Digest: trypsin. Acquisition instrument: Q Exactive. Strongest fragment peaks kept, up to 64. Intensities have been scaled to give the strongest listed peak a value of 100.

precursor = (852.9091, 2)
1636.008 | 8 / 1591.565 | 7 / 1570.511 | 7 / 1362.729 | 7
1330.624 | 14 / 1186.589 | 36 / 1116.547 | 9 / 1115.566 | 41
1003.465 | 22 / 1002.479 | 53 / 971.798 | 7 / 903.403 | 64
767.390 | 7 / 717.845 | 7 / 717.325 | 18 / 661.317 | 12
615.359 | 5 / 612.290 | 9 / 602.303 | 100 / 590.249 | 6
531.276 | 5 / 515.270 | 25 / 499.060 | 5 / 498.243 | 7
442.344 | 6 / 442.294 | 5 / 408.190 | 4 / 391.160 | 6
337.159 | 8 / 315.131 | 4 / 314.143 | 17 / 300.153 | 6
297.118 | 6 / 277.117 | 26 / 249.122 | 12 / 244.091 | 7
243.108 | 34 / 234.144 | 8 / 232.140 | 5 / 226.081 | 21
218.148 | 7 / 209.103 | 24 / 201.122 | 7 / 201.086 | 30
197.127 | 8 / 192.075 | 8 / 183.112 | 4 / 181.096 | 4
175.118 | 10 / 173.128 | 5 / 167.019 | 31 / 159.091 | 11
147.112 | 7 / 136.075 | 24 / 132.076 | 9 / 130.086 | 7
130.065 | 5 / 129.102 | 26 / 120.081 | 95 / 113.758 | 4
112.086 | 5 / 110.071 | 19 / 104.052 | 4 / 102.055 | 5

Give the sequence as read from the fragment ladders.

Neutral precursor mass: 1703.804 Da, from m/z 852.9091 at charge 2+.

y series, read from the C-terminus, starting from water plus a proton (19.018):
y1 175.118: +156.100 = R
y2 232.140: +57.022 = G
y4 515.270: +283.130 = perhaps P + W (order unknown)
y5 602.303: +87.033 = S
y6 717.325: +115.022 = D
y7 903.403: +186.078 = W
y8 1002.479: +99.076 = V
y9 1115.566: +113.087 = L/I
y10 1186.589: +71.023 = A
MH+ exceeds the last y ion by 518.22, corresponding to an unresolved gap

The b-ion series, read from the N-terminus, with a start of 1.007 (one proton):
b2 277.117: +276.110 = perhaps E + F (order unknown)
b3 391.160: +114.043 = N
b5 590.249: +199.089 = perhaps A + Q (order unknown)

b 391.160 plus y 1186.589 differs from the neutral mass plus two protons by 128.07 = Q

Putting the steps together: (276.110 Da)NQALVWDS(283.130 Da)GR. This is not a full sequence. L is written for L/I.

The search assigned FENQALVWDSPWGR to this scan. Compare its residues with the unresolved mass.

The gap of 276.110 is FE, calculated 276.111.
The gap of 283.130 is PW, calculated 283.132.
Total: 1703.806 Da calculated, 1703.804 Da from the precursor.

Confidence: 0.99
Interpreted peaks:
| m/z | ion |
|---|---|
| 175.118 | y1 +R |
| 232.140 | y2 +G |
| 515.270 | y4 +PW |
| 602.303 | y5 +S |
| 717.325 | y6 +D |
| 903.403 | y7 +W |
| 1002.479 | y8 +V |
| 1115.566 | y9 +L |
| 1186.589 | y10 +A |
| 277.117 | b2 +FE |
| 391.160 | b3 +N |
| 590.249 | b5 +QA |
| 498.243 | y4-NH3 |
| 249.122 | a2 |
| 226.081 | int EN-H2O |
| 243.108 | int NQ |
| 244.091 | int EN |
| 314.143 | int NQA |
| 102.055 | immonium E |
| 112.086 | immonium R-NH3 |
| 120.081 | immonium F |
| 159.091 | immonium W |